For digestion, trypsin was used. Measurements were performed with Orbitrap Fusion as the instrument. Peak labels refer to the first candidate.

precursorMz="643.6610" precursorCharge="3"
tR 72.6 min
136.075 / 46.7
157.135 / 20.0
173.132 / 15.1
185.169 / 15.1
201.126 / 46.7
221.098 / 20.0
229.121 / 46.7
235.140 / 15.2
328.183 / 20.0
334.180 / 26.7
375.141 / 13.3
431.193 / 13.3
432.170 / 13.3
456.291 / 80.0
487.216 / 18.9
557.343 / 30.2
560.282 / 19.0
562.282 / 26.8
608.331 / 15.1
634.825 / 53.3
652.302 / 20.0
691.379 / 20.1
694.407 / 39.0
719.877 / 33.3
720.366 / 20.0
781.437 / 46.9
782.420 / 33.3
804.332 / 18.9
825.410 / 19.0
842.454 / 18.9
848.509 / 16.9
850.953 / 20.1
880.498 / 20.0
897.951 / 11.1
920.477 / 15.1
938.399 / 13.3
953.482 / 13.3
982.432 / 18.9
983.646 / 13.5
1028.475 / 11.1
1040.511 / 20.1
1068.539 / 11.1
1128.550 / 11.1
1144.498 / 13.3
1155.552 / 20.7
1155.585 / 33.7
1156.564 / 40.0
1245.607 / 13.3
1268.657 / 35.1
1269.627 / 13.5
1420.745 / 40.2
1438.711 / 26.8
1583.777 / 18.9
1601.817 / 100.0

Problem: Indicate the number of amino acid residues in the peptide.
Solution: Its length is 17 residues.

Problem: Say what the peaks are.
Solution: {"136.075": "Imm-Y", "201.126": "a2", "229.121": "b2", "328.183": "b3", "334.180": "internal YGI", "456.291": "y4", "557.343": "y5", "634.825": "y11++", "691.379": "y12++", "694.407": "y6", "719.877": "y13++", "781.437": "y7", "850.953": "y15++", "880.498": "y8", "1040.511": "y9", "1155.552": "y10", "1268.657": "y11", "1420.745": "y13-H2O", "1583.777": "y14-H2O", "1601.817": "y14"}

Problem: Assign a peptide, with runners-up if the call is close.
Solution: {"LDVYGILDC(+57.02)VSHTPALR": 0.99}

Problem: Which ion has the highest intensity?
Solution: What appears at m/z 1601.817 is y14, namely the last 14 residues (YGILDCVSHTPALR), charge 1+.

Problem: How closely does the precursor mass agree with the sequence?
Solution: The mass error is -11.1 ppm, as the calculated m/z is 643.6681.